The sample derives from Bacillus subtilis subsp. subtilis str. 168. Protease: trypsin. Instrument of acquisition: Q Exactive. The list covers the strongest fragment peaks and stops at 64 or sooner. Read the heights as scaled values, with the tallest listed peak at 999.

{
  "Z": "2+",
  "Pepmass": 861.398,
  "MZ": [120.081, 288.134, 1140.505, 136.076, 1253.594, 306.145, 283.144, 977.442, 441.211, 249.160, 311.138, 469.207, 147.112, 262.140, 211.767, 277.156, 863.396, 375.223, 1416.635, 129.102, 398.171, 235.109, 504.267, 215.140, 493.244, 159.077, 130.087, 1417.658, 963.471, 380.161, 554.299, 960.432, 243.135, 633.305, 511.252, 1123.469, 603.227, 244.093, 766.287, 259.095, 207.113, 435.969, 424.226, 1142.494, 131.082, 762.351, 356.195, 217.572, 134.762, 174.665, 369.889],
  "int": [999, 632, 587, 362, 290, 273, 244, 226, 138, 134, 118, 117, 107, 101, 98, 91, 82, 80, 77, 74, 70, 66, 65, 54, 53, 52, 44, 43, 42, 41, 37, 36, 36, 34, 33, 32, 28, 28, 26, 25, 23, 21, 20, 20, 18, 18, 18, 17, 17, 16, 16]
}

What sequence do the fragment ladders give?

The precursor is at m/z 861.398, its charge is 2+, and its neutral mass is 1720.781 Da.

From the C-terminus, the y series, with water plus one proton (19.018) as its origin:
y1 147.112: +128.094 = K
y2 262.140: +115.028 = D
y3 375.223: +113.083 = L/I
y4 504.267: +129.044 = E
y5 633.305: +129.038 = E
y6 762.351: +129.046 = E
y7 863.396: +101.045 = T
y8 977.442: +114.046 = N
y9 1140.505: +163.063 = Y
y10 1253.594: +113.089 = L/I
Final y -> MH+: 468.19 = a gap (residues unknown)

b ions, from the N-terminus, starting at a proton (1.007):
b2 159.077: +158.070 = possibly A + S, or G + T (order not shown)
b3 306.145: +147.068 = F
b4 469.207: +163.062 = Y
b 960.432: +491.225 = a gap (residues unknown)

Sequence with mass gaps: <158.070>FYLYNTEEELDK. Read L as L or I.

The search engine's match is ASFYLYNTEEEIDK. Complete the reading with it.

158.070 = AS (calculated 158.069)
Peptide mass: 1720.783 Da (calculated).

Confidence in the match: high
Assigned peaks: 120.081 [imm F], 129.102 [y1-H2O], 130.087 [y1-NH3], 131.082 [a2], 136.076 [imm Y], 147.112 [y1], 159.077 [b2], 207.113 [internal-SF-CO], 215.140 [internal-EI-CO], 235.109 [internal-SF], 243.135 [internal-EI], 249.160 [internal-YL-CO], 262.140 [y2], 277.156 [internal-YL], 283.144 [internal-FY-CO], 288.134 [b3-H2O], 306.145 [b3], 311.138 [internal-FY], 375.223 [y3], 380.161 [internal-SFY-H2O], 398.171 [internal-SFY], 441.211 [a4], 469.207 [b4], 504.267 [y4], 511.252 [internal-SFYL], 633.305 [y5], 762.351 [y6], 863.396 [y7], 960.432 [b8], 977.442 [y8], 1123.469 [y9-NH3], 1140.505 [y9], 1253.594 [y10], 1416.635 [y11]